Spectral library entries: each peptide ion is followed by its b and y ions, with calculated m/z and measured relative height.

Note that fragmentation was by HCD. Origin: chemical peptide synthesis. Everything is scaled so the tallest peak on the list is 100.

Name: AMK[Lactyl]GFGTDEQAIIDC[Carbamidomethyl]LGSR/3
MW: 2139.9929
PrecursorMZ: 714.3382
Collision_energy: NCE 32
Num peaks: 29
175.119 42 y1
203.085 24 b2
262.151 31 y2
319.172 100 y3
332.660 2 b6++
383.184 6 b7++
403.201 97 b3
432.257 32 y4
440.697 3 b8++
505.218 47 b9++
566.793 1 y10++
569.248 17 b10++
604.766 53 b11++
607.291 47 b5
661.308 14 b12++
664.312 17 b6
765.360 21 b7
775.364 9 b14++
820.398 1 y7
880.387 52 b8
933.482 1 y8
1009.430 33 b9
1137.488 21 b10
1208.525 44 b11
1261.620 2 y11
1321.609 6 b12
1434.693 1 b13
1534.717 3 y14
1549.720 1 b14

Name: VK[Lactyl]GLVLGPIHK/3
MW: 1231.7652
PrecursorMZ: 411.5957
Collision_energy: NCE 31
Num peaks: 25
147.113 49 y1
179.110 1 b3++
235.652 1 b4++
247.658 24 y4++
276.169 42 y5++
284.172 50 y2
300.192 33 b2
332.711 16 y6++
341.729 1 b6++
357.213 39 b3
382.245 4 y7++
397.256 8 y3
467.298 3 y9++
470.297 91 b4
494.309 33 y4
551.330 100 y5
567.356 4 y10++
569.366 63 b5
664.414 42 y6
682.450 1 b6
739.471 1 b7
763.482 6 y7
836.524 1 b8
876.567 1 y8
933.588 1 y9

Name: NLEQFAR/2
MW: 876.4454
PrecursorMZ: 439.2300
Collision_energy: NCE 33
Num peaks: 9
175.119 29 y1
228.134 14 b2
246.156 10 y2
357.177 14 b3
393.224 21 y3
521.283 54 y4
632.304 20 b5
650.326 100 y5
763.410 9 y6

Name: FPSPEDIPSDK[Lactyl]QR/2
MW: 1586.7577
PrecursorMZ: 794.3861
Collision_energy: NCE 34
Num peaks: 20
175.119 21 y1
245.128 17 b2
303.178 2 y2
332.160 11 b3
401.706 4 y6++
503.294 15 y3
558.256 3 b5
628.810 12 y10++
672.326 2 y11++
673.283 5 b6
705.353 4 y5
720.852 2 y12++
786.367 2 b7
802.405 100 y6
915.489 27 y7
1030.516 17 y8
1159.559 7 y9
1256.612 33 y10
1343.644 25 y11
1440.697 2 y12

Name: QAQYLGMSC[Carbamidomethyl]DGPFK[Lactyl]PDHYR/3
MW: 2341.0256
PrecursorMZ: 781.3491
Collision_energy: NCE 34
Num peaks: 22
175.119 15 y1
200.103 13 b2
238.124 1 y3++
328.162 12 b3
338.182 9 y2
344.164 5 y5++
444.222 5 y6++
475.241 34 y3
491.225 2 b4
566.283 7 y8++
590.268 4 y4
594.793 10 y9++
604.309 1 b5
652.307 1 y10++
687.321 100 y5
869.869 1 y14++
887.437 19 y6
1034.505 8 y7
1039.434 1 b9
1131.558 19 y8
1188.580 26 y9
1303.607 11 y10

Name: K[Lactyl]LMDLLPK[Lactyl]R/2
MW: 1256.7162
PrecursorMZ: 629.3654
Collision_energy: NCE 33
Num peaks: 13
175.119 17 y1
314.207 29 b2
375.235 2 y2
445.248 15 b3
472.288 47 y3
542.310 2 b8++
560.275 8 b4
585.372 21 y4
673.359 3 b5
698.456 41 y5
813.483 42 y6
944.523 100 y7
1057.607 26 y8

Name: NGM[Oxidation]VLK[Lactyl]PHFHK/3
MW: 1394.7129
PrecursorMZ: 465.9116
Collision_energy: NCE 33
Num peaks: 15
147.113 18 y1
172.072 10 b2
284.172 18 y2
284.653 2 y4++
319.107 13 b3
333.180 6 y5++
431.240 19 y3
433.238 32 y6++
489.780 17 y7++
539.314 15 y8++
568.299 12 y4
665.352 100 y5
865.468 22 y6
978.552 13 y7
1077.620 4 y8

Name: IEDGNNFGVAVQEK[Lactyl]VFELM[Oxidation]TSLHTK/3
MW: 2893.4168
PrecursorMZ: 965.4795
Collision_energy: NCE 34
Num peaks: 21
147.113 30 y1
243.134 45 b2
248.160 23 y2
385.219 61 y3
498.303 17 y4
585.336 18 y5
643.268 19 b6
686.383 31 y6
790.337 10 b7
833.419 46 y7
847.358 8 b8
946.427 11 b9
946.503 41 y8
1017.464 9 b10
1075.545 39 y9
1222.614 100 y10
1321.682 41 y11
1326.652 15 y23++
1521.798 9 y12
1650.841 16 y13
1778.899 10 y14

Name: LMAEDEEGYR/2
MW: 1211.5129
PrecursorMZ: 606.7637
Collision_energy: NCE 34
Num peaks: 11
175.119 15 y1
245.132 17 b2
316.169 3 b3
338.182 1 y2
395.204 12 y3
524.246 9 y4
653.289 18 y5
768.316 22 y6
897.358 21 y7
968.396 100 y8
1099.436 18 y9

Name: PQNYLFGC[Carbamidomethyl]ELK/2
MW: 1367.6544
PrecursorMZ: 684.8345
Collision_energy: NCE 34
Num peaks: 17
147.113 33 y1
226.119 100 b2
260.197 31 y2
340.162 56 b3
389.239 9 y3
503.225 26 b4
549.270 17 y4
572.279 2 y9++
606.292 67 y5
616.309 13 b5
753.360 84 y6
763.377 3 b6
866.444 54 y7
980.429 3 b8
1029.507 38 y8
1143.550 71 y9
1271.609 14 y10